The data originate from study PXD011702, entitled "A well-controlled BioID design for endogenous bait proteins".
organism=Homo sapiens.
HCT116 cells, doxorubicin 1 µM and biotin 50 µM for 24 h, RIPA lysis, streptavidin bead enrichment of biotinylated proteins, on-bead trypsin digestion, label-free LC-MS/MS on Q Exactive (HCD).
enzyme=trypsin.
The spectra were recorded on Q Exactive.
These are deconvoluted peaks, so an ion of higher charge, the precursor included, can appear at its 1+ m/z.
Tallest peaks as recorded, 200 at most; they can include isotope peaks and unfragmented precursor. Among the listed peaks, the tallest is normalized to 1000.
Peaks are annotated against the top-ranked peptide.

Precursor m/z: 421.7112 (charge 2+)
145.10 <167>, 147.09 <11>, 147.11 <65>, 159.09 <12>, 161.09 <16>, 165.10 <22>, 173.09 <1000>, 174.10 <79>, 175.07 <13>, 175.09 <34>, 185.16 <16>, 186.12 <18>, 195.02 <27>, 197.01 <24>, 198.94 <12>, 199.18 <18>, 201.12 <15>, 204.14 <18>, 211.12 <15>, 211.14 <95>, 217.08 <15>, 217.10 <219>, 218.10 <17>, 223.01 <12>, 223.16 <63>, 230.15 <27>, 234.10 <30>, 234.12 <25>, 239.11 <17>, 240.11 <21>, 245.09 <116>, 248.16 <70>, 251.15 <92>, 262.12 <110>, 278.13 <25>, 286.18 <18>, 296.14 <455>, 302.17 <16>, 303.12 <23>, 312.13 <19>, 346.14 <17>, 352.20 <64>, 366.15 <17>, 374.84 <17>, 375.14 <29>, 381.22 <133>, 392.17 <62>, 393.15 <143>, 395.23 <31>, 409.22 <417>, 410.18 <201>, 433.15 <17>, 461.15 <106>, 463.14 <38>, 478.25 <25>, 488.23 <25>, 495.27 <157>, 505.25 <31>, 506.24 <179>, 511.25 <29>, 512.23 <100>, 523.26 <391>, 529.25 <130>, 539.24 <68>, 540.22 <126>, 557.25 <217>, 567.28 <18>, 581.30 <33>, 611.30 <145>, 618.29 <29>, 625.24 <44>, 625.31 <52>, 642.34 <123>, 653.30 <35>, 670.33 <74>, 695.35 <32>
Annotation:
173.09,y2
286.18,y3
581.30,y6
695.35,y7
262.12,b2
557.25,b5
670.33,b6
245.09,b2-NH3
539.24,b5-H2O
540.22,b5-NH3
653.30,b6-NH3
234.12,a2
529.25,a5
642.34,a6
278.13,internal-GTH-H2O
296.14,internal-GTH
352.20,internal-THI
409.22,internal-GTHI
410.18,internal-NGTH
174.10,y2 isotope
Match: FNGTHIPG
Estimated confidence: 0.90
Chemical formula: C38H55N11O11
Calculated monoisotopic mass: 841.4083 Da
Cleavages seen: 4 of 7
Protein match: Filamin-A (FLNA, P21333)
Cleavage: one end was not made by the enzyme